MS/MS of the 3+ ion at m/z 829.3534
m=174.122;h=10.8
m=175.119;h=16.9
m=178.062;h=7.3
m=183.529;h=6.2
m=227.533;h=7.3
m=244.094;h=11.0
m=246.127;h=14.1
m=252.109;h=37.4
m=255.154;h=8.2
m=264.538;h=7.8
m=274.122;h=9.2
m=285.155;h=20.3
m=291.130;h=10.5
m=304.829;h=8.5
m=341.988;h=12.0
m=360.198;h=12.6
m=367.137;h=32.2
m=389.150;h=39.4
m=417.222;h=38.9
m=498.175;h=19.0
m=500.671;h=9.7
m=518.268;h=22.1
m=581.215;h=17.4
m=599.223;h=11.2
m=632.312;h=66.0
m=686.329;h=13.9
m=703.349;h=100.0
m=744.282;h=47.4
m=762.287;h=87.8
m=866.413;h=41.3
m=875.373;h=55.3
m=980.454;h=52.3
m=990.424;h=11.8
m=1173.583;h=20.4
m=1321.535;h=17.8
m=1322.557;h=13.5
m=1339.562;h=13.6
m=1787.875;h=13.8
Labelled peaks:
175.119 y1 +R
360.198 y3 +GQ
417.222 y4 +G
518.268 y5 +T
632.312 y6 +N
703.349 y7 +A
866.413 y8 +Y
980.454 y9 +N
252.109 b2 +[Carbamidomethyl]-GH
367.137 b3 +D
498.175 b4 +M
599.223 b5 +T
762.287 b6 +Y
875.373 b7 +I
686.329 y7-NH3
1321.535 y12-NH3
581.215 b5-H2O
744.282 b6-H2O
244.094 internal NE
246.127 internal IC[Carbamidomethyl]-CO
274.122 internal IC[Carbamidomethyl]
389.150 internal C[Carbamidomethyl]LD
Possible identities:
1. [Carbamidomethyl]-GHDMTYIC[Carbamidomethyl]LDNENYANTGGQR, probability 70%
2. something else, probability 30%
Neutral mass: 2485.038 Da

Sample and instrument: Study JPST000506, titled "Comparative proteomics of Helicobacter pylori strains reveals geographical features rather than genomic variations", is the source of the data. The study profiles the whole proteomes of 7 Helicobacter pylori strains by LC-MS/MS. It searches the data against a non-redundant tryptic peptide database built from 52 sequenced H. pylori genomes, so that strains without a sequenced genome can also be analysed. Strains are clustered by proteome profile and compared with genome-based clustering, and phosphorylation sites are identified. Recorded for this sample: organism: Helicobacter pylori. Digestion of the proteins employed trypsin.